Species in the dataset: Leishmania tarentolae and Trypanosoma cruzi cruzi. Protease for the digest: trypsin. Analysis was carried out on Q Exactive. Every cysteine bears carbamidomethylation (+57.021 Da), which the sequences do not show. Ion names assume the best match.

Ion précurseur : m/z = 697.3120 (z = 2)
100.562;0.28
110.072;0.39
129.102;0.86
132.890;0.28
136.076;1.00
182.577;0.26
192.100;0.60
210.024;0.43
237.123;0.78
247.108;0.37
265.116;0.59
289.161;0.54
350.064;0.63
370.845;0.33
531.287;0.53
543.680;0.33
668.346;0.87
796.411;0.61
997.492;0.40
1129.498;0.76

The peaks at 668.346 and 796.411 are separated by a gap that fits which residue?
A difference of 128.065 is observed; it matches glutamine (Q), residue mass 128.059.

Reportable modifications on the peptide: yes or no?
The answer is no.

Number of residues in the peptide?
Residues: 11.

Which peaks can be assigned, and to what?
y2 +NR (289.161), y4 +IE (531.287), y5 +H (668.346), y6 +Q (796.411), y9 +SDM (1129.498), b2 +YT (265.116), b2-H2O (247.108), a2 (237.123), immonium H (110.072), immonium Y (136.076)

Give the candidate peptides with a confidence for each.
YTSDMQHIENR
Match confidence: almost certain
Other possibilities: none found

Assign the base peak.
m/z 136.076 corresponds to immonium Y, i.e. the immonium ion of tyrosine.

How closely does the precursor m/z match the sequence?
Calc. m/z 697.3119, error +0.2 ppm.

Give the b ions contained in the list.
b2.